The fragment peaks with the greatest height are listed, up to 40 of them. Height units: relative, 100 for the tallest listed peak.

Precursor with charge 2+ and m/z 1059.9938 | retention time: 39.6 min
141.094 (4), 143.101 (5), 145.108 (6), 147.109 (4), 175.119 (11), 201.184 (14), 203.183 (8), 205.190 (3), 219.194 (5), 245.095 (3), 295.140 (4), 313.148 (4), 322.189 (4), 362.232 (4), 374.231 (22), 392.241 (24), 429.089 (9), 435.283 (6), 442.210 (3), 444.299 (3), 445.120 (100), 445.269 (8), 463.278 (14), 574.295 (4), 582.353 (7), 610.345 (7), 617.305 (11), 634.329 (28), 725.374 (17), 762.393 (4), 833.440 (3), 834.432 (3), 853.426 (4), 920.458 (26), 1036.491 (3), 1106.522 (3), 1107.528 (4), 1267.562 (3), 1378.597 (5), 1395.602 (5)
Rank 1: [iTRAQ8plex]-SAFDQC[Carbamidomethyl]ADSAQPGGTFR - 99%
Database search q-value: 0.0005
Observed mass: 2117.973 Da
Fragment ions: 175.119 = y1, 313.148 = int PGGT, 322.189 = y2, 392.241 = b1, 435.283 = a2, 445.269 = b2-H2O, 463.278 = b2, 582.353 = a3, 610.345 = b3, 617.305 = y6-NH3, 634.329 = y6, 725.374 = b4, 762.393 = y7, 833.440 = y8, 834.432 = y8+i, 853.426 = b5, 920.458 = y9, 1106.522 = y11, 1107.528 = y11+i

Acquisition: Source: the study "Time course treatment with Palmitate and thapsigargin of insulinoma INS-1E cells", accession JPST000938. The sample analysed here came from Rattus rattus. Sample details: material: INS-1E insulinoma cells; strain: INS-1E. Peptides were generated by digestion with trypsin. Precursors were fragmented using HCD; instrument: LTQ Orbitrap Velos.